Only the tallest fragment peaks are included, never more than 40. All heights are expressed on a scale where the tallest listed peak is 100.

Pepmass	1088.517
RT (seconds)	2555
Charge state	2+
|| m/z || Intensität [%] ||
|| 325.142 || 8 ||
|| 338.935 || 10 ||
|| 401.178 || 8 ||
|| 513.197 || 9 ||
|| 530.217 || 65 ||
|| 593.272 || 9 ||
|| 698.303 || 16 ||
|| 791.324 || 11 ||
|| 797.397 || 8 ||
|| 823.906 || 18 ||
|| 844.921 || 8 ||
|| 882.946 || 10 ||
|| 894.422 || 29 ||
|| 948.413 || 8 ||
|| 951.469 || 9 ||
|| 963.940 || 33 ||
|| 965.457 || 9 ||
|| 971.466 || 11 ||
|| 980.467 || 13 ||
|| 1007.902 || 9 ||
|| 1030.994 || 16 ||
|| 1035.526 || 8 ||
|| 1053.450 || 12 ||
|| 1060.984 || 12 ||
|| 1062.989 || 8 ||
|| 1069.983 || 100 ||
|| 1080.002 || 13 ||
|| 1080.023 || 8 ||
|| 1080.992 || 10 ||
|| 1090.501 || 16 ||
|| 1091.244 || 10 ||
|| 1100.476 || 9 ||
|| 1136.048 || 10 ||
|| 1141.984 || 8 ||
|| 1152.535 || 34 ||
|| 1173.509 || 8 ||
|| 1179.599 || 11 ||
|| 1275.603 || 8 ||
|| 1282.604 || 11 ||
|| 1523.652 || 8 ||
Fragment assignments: 593.272 y10^2, 1282.604 y11, 823.906 y15^2, 401.178 b4, 530.217 b5, 698.303 b7, 894.422 b9, 513.197 b5-17, 1080.002 prec-17^2
Hits: {"[+57.0215]-GGTQEPAPVPAEPFDNTTYK": "weak"}

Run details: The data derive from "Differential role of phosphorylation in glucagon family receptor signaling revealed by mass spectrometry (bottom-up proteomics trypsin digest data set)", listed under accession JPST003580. This one is from Homo sapiens. Digestion enzyme: trypsin.